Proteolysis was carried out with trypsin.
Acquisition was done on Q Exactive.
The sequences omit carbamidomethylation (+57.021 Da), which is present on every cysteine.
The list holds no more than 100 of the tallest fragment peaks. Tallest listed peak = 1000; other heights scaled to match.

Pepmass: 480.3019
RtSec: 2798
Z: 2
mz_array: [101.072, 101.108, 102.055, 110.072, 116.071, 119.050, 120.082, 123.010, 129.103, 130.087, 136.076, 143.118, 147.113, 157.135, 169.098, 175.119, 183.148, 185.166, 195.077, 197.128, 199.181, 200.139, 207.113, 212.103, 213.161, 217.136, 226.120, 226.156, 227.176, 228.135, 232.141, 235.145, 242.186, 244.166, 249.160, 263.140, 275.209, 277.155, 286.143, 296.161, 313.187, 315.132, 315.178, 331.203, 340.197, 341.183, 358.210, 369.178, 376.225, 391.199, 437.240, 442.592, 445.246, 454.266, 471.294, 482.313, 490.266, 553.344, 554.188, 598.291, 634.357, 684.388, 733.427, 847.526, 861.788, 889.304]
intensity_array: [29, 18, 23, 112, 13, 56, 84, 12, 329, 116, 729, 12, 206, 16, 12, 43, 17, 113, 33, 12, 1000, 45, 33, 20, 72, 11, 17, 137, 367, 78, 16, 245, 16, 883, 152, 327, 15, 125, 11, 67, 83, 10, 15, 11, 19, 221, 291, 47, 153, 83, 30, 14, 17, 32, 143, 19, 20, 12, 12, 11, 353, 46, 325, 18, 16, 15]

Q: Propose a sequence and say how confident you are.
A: LLVYLNPK (prob. 0.99)

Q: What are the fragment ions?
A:
Imm-K: 101.108
y1-18: 129.103
y1-17: 130.087
Imm-Y: 136.076
y1: 147.113
int LV-28: 185.166
a2: 199.181
int LN-28: 200.139
int NP: 212.103
int LV: 213.161
y2-18: 226.156
b2: 227.176
int LN: 228.135
int VY-28: 235.145
y2: 244.166
int YL-28: 249.160
int VY: 263.140
int YL: 277.155
y3-18: 340.197
y3-17: 341.183
y3: 358.210
int LVY: 376.225
int YLN: 391.199
y4-17: 454.266
y4: 471.294
int VYLN: 490.266
y5: 634.357
y6: 733.427